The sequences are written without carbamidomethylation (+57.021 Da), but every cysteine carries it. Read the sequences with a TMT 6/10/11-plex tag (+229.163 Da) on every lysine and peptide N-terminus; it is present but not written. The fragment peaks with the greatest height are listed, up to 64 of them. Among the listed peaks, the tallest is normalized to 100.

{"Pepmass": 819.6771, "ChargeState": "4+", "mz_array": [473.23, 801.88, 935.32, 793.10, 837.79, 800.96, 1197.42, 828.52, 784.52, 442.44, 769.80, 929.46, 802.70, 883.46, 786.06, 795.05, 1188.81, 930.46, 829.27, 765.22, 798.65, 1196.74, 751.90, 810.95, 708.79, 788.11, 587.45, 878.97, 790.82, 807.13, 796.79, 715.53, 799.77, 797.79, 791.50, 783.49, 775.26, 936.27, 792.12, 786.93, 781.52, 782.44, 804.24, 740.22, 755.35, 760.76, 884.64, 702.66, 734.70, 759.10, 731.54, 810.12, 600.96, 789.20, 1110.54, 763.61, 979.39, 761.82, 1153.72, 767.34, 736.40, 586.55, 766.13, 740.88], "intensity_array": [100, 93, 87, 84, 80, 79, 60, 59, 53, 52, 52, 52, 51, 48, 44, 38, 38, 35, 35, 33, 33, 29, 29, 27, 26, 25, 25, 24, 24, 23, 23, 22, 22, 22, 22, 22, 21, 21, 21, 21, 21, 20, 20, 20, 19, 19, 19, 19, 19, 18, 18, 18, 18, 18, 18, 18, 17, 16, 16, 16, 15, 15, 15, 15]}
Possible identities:
1) GGSSPVKETNNNLSNM[Oxidation]NSSPAQNPK (confidence 0.99)
Molecular formula: C127[13C]12H230N37[15N]3O48S
Precursor mass error: -0.8 ppm
Explained intensity: 19%
Source protein: Protein HOS4 (HOS4, P40480)
Protein positions: 272-296
Measured neutral mass: 3274.679 Da
Residues the ladder does not order: G1-E8, T9-L13, S14-S18, P20-A21, P24-K25
Matched peaks:
473.23 y2
587.45 y3
715.53 y4
883.46 y6
442.44 y6²⁺
760.76 y12²⁺
600.96 b8²⁺
878.97 b13²⁺
1153.72 b18²⁺
1197.42 b19²⁺
884.64 y6 iso1

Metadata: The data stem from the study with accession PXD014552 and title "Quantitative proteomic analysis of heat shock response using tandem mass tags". The sample comes from Saccharomyces cerevisiae. The sample: run type: fraction series; method: TMT 2-plex, multinotch SPS-MS3, Orbitrap Fusion; fraction: super-fraction 5. Fragment tolerance: 0.5 m/z.